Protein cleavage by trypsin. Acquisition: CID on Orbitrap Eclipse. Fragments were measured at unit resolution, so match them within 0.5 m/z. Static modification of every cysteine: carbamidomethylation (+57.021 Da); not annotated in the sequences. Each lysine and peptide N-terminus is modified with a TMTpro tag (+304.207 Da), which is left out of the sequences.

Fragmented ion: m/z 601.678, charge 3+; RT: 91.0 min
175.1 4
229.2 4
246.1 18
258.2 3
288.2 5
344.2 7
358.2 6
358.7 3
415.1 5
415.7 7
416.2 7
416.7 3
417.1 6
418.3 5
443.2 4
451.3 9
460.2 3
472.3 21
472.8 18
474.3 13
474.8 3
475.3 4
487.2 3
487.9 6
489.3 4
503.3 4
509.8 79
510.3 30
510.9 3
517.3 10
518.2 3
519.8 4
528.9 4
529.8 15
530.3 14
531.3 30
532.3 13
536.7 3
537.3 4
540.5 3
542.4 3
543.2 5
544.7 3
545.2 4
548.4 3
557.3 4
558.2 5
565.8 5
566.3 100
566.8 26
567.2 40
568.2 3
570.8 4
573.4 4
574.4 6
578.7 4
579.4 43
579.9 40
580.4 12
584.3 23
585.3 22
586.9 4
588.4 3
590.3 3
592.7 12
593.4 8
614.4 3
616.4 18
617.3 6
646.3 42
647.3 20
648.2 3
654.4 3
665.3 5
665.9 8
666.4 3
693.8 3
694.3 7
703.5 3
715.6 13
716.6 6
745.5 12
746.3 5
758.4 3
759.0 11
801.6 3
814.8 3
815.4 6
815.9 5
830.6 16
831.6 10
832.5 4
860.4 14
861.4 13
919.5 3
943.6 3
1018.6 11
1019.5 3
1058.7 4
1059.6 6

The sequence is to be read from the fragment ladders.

With m/z 601.678 and charge 3+, the precursor has a neutral mass of 1802.012 Da.

The y-ion series, read from the C-terminus, with a start of 19.018 (water plus a proton):
y1 175.1: +156.1 = R
y2 288.2: +113.1 = L/I
y ion 474.3: +186.1 = possibly W, or A + D, or E + G, or S + V (order not shown)
y ion 531.3: +57.0 = G
y ion 646.3: +115.0 = D
y ion 745.5: +99.2 = V
y ion 860.4: +114.9 = D
Intact peptide (MH+) less the final y ion: 942.6 = residues not identified by this step

Take a proton (1.007) as the start and read the b series from the N-terminus:
b2 517.3: +516.3 = possibly D + P, or L/I + V, after taking off the terminal +304.21 (order not shown)
b3 616.4: +99.1 = V
b4 715.6: +99.2 = V
b5 830.6: +115.0 = D
b6 943.6: +113.0 = L/I
b7 1058.7: +115.1 = D

Partial sequence: (516.3 Da)VVDLDVDG(186.1 Da)LR. L = Leu or Ile.

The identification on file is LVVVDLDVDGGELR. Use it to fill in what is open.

516.3: (tmtpro)-LV, 516.360 by calculation
186.1: GE, 186.064 by calculation
Total: 1802.011 Da calculated, 1802.012 Da from the precursor.

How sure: almost certain
Marked peaks:
175.1: y1+
288.2: y2+
472.3: b6++
474.3: y4+
487.2: y9++
517.3: b2+
518.2: b2+ isotope
529.8: b7++
531.3: y5+
532.3: y5+ isotope
579.4: b8++
588.4: a3+
616.4: b3+
617.3: b3+ isotope
646.3: y6+
647.3: y6+ isotope
715.6: b4+
716.6: b4+ isotope
745.5: y7+
746.3: y7+ isotope
830.6: b5+
831.6: b5+ isotope
860.4: y8+
943.6: b6+
1058.7: b7+